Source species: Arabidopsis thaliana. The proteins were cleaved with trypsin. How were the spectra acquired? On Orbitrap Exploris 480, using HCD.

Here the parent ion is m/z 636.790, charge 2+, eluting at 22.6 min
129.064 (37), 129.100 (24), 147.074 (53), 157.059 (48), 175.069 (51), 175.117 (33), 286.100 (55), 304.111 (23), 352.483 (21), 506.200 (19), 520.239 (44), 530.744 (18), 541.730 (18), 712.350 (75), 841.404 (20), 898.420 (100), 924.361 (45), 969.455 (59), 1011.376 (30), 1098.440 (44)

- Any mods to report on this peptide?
  No, none.

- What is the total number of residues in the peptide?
  It contains 12 residues.

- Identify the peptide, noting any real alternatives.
  SSEAGESSYLSR - 0.99

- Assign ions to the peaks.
  175.117 y1, 712.350 y6, 841.404 y7, 898.420 y8, 969.455 y9, 175.069 b2, 304.111 b3, 1098.440 b11, 157.059 b2-H2O, 286.100 b3-H2O, 147.074 a2, 129.064 internal AG